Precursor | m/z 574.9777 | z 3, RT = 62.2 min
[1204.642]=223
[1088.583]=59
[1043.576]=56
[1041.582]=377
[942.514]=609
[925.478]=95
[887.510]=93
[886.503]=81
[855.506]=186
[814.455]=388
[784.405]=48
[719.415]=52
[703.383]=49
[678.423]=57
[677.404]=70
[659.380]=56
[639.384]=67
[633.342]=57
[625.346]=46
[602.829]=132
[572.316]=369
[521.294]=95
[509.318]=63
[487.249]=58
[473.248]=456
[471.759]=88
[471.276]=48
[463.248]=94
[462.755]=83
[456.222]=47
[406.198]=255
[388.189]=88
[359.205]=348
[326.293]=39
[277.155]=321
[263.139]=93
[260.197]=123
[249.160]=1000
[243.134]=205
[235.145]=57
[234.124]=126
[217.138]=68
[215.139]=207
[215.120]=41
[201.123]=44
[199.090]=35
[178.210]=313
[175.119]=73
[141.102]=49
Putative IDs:
1) YIEIYVQK[GG]VNPSR: very strong
Elemental formula: C78H123N21O23
Theoretical neutral mass: 1721.9101 Da
Share of listed intensity explained: 73%
Backbone bonds with an ion: 10 of 12
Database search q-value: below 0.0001
Neutral mass: 1721.911 Da
Ions assigned: y1 175.119, y3 359.205, y4 473.248, y5 572.316, y6 814.455, y7 942.514, y7 2+ 471.759, y8 1041.582, y8 2+ 521.294, y9 1204.642, y9 2+ 602.829, b2 277.155, b3 406.198, y4-NH3 456.222, y7-H2O 2+ 462.755, y7-NH3 2+ 463.248, b3-H2O 388.189, a2 249.160, IE-CO internal 215.139, YV-CO internal 235.145, IE internal 243.134, YV internal 263.139

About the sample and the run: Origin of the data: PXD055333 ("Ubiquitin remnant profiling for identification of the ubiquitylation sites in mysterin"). Organism of origin: Homo sapiens. The digestion used trypsin. Which instrument and fragmentation? Orbitrap Fusion Lumos and HCD.